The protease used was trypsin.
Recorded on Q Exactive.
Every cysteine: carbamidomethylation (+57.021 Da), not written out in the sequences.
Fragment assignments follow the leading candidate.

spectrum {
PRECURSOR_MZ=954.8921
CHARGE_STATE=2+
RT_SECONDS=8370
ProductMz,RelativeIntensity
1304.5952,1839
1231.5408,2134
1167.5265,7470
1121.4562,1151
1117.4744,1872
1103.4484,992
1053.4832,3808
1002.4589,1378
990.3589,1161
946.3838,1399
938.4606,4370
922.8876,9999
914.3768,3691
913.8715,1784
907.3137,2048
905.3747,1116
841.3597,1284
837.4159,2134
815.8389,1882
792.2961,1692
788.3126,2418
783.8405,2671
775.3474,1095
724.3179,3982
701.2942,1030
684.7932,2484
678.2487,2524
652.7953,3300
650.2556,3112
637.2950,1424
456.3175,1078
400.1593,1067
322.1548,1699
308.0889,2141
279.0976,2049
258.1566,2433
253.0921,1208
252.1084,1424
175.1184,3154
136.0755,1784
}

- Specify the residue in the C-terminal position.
  The residue is arginine (R).

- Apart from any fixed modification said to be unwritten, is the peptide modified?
  Yes. The peptide carries the following: oxidation on M14.

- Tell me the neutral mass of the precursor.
  Neutral mass = 2 × (m/z − 1.00728) = 1907.770 Da.

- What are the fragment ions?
  175.1184 = y1 +R | 322.1548 = y2 +M[+15.9949] | 701.2942 = y5 +SYE | 788.3126 = y6 +S | 1002.4589 = y8 +TI | 1117.4744 = y9 +D | 1231.5408 = y10 +N | 684.7932 = y11 2+ +H | 815.8389 = y13 2+ +FD | 279.0976 = b2 +YD | 678.2487 = b5 +FDH | 792.2961 = b6 +N | 907.3137 = b7 +D | 1121.4562 = b9 +TI | 258.1566 = y2-CH4SO | 637.2950 = y5-CH4SO | 938.4606 = y8-CH4SO | 1053.4832 = y9-CH4SO | 1167.5265 = y10-CH4SO | 652.7953 = y11-CH4SO 2+ | 783.8405 = y13-CH4SO 2+ | 990.3589 = b8-H2O | 1103.4484 = b9-H2O | 650.2556 = a5 | 922.8876 = p-CH4SO 2+ | 946.3838 = p-NH3 2+ | 400.1593 = internal FDH | 136.0755 = imm Y

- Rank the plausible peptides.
  * YDFDHNDTISSYEM[+15.9949]R | 0.99

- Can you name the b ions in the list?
  b2, b5, b6, b7 and b9.

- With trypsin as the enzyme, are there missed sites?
  Count: 0.

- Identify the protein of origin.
  Calpain-3 (capn3a, A0A8M6Z1H5), residues 638 to 652.